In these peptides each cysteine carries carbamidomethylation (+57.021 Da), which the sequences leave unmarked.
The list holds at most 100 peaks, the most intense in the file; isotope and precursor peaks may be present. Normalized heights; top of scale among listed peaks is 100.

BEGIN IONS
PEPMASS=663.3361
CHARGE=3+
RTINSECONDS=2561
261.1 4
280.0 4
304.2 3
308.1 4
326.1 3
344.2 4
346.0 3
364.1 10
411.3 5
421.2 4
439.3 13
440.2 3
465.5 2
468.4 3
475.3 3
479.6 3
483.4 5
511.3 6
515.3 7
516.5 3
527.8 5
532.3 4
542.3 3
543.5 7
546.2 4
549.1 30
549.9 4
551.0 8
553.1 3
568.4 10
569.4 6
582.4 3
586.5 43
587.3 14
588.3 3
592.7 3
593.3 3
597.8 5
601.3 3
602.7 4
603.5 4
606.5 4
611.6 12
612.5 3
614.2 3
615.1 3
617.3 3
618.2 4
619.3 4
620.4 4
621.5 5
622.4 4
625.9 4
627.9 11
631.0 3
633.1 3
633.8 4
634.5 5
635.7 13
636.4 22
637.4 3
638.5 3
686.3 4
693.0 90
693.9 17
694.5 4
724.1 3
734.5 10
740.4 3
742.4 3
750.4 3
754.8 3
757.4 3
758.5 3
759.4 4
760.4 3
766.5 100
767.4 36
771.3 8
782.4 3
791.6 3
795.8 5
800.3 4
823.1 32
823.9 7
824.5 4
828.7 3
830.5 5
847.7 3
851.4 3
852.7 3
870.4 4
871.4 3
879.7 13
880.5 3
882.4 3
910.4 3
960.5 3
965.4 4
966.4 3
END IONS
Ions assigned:
261.1 y2
475.3 y4
740.4 y6
551.0 y10++
586.5 y11++
693.0 y13++
766.5 y14++
823.1 y15++
549.1 y15+++
879.7 y16++
344.2 b3
439.3 b4-H2O
440.2 b4-H2O isotope
Candidate: ETLLM(ox)VNAAAM(ox)AHQTLNK, 99%
Mods: oxidation on M5 and oxidation on M11
Elemental formula: C83H142N24O28S2
Calculated monoisotopic mass: 1986.9867 Da
Error: -0.1 ppm
Intensity explained: 44%
Bonds covered: 9 of 17
Organism: Trypanosoma cruzi
Measured neutral mass: 1986.986 Da

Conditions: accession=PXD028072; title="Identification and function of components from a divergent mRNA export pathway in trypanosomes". This sample is of Trypanosoma cruzi Dm28c origin. The study looks for protein interactors of the mRNA export factors TcSub2 and TceIF4AIII in Trypanosoma cruzi, to find new parts of the trypanosome mRNA maturation and export machinery. Each bait purification is paired with a wild-type control purification. Sample conditions: strain: Dm28c; genotype: wild type. enzyme=trypsin. The instrument used was LTQ Orbitrap XL ETD. Fragments were measured at unit resolution, so match them within 0.5 m/z.